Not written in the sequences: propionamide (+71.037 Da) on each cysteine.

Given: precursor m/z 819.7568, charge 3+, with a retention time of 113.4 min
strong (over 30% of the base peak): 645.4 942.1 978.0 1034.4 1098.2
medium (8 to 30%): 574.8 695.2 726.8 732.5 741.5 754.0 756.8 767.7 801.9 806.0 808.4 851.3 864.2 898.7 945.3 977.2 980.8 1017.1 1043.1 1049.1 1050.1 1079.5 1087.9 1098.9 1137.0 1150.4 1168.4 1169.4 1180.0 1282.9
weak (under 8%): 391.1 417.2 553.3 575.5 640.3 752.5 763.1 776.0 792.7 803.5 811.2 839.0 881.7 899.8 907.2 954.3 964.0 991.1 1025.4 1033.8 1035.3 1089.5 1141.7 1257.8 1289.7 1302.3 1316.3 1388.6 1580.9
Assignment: VYQLASEYDVPSKEFVDILNK (confidence 99%)
Modifications: none
Calculated mass: 2456.2475 Da
Mass error: +0.4 ppm
Backbone bonds with an ion: 10 of 20
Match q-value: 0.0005
Source protein: Translation initiation factor IF-2 (infB, A0A2A5TGH2)
Protein positions: 6-26
Protein's organism: Eubacterium maltosivorans
Neutral mass: 2456.249 Da
Residues whose order the peaks leave open: L4-A5, E7-Y8, P11-S12, K13-L19, N20-K21
Peak labels:
391.1 → b3
553.3 → y9++
645.4 → y11++
695.2 → y12++
752.5 → y13++
898.7 → y15++
942.1 → y16++
954.3 → b8
977.2 → y8 or y17++
1034.4 → y18++
1098.2 → y19++
1098.9 → b19++
1150.4 → b10-H2O
1168.4 → b10
1169.4 → b10 iso1
1180.0 → y20++
1388.6 → y12

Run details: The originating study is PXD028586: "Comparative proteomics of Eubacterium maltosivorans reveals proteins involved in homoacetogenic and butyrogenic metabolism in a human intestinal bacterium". The biological source of the sample is Eubacterium maltosivorans. Conditions of this sample: material: cells; time: late exponential phase. Digested with trypsin. How were the spectra acquired? On LTQ Orbitrap, using CID. The fragment scans are low resolution (about ±0.5 m/z).